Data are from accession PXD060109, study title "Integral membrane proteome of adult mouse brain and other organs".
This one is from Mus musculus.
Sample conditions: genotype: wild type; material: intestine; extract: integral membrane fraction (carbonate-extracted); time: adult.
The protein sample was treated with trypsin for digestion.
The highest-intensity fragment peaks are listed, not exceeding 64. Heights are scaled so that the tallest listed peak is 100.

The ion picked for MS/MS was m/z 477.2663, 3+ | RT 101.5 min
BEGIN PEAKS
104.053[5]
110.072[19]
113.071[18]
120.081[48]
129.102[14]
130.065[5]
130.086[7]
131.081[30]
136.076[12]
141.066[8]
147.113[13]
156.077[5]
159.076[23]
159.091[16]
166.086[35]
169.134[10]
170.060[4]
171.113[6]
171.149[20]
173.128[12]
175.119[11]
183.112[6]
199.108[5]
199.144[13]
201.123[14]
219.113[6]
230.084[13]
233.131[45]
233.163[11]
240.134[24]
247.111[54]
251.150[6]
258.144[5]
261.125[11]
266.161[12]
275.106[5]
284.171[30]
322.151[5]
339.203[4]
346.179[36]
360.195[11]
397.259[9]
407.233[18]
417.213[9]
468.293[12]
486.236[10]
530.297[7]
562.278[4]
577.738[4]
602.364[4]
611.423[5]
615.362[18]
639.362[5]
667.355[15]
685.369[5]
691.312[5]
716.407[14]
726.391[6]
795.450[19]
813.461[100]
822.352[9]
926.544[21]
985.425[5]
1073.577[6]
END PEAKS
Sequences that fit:
* GTVVM[Oxidation]IPTFALHK [near certain]
Modifications: oxidation on M5; Theoretical neutral mass: 1428.7799 Da; Precursor error: -2.0 ppm; Explained intensity: 79%; From protein: Cytochrome P450 3A13 (Cyp3a13, Q64464); Protein's organism: Mus musculus; Measured neutral mass: 1428.777 Da; Order taken from the database: G1-T2
Identified fragments: 147.11 [y1]; 284.17 [y2]; 397.26 [y3]; 468.29 [y4]; 615.36 [y5]; 716.41 [y6]; 813.46 [y7]; 407.23 [y7^2]; 926.54 [y8]; 1073.58 [y9]; 159.08 [b2]; 258.14 [b3]; 129.10 [y1-H2O]; 130.09 [y1-NH3]; 266.16 [y2-H2O]; 795.45 [y7-H2O]; 141.07 [b2-H2O]; 240.13 [b3-H2O]; 339.20 [b4-H2O]; 486.24 [b5-H2O]; 131.08 [a2]; 171.11 [internal PT-CO]; 171.15 [internal VV-CO]; 173.13 [internal TV-CO]; 183.11 [internal TV-H2O]; 199.11 [internal PT]; 199.14 [internal VV]; 201.12 [internal TV]; 219.11 [internal FA]; 233.13 [internal M[Oxidation]I-CO]; 247.11 [internal VM[Oxidation]]; 251.15 [internal LH]; 261.13 [internal M[Oxidation]I]; 346.18 [internal VVM[Oxidation]]; 360.20 [internal VM[Oxidation]I]; 417.21 [internal PTFA]; 530.30 [internal PTFAL]; 667.36 [internal PTFALH]; 104.05 [imm M]; 110.07 [imm H]; 120.08 [imm F]